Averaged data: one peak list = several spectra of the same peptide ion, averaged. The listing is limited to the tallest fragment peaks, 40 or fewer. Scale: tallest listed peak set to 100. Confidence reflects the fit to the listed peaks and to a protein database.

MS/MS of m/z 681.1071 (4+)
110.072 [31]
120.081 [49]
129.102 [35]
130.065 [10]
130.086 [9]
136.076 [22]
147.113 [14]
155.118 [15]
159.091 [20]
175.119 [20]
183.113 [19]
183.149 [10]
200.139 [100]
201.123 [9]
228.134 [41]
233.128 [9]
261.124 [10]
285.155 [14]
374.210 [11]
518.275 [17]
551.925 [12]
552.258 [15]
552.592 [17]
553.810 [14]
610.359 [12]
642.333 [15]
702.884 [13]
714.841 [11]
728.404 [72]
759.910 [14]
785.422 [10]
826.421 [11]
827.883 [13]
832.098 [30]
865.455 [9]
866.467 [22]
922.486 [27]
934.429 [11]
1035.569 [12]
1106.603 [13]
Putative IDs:
1. NLGFDSEKVNVNGGAIALGHPIGASGAR (90%)
Monoisotopic mass: 2720.3994 Da
Explained intensity: 59%
Bond coverage: 11 of 27
Source protein: Acetyl-CoA acetyltransferase (atoB, P76461)
Location: 330-357
Species: Escherichia coli
Identified fragments:
110.072 [31] <immonium H>
120.081 [49] <immonium F>
129.102 [35] <unknown>
130.065 [10] <unknown>
130.086 [9] <unknown>
136.076 [22] <unknown>
147.113 [14] <unknown>
155.118 [15] <unknown>
159.091 [20] <unknown>
175.119 [20] <y1>
183.113 [19] <unknown>
183.149 [10] <unknown>
200.139 [100] <a2>
201.123 [9] <unknown>
228.134 [41] <b2>
233.128 [9] <unknown>
261.124 [10] <unknown>
285.155 [14] <b3>
374.210 [11] <unknown>
518.275 [17] <unknown>
551.925 [12] <unknown>
552.258 [15] <unknown>
552.592 [17] <unknown>
553.810 [14] <y12^2+>
610.359 [12] <unknown>
642.333 [15] <unknown>
702.884 [13] <y16^2+>
714.841 [11] <unknown>
728.404 [72] <y8>
759.910 [14] <y17^2+>
785.422 [10] <unknown>
826.421 [11] <unknown>
827.883 [13] <unknown>
832.098 [30] <y26^3+>
865.455 [9] <y9>
866.467 [22] <y19^2+>
922.486 [27] <y10>
934.429 [11] <unknown>
1035.569 [12] <y11>
1106.603 [13] <y12>

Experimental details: This one is from Escherichia coli. How were the ions fragmented? By HCD.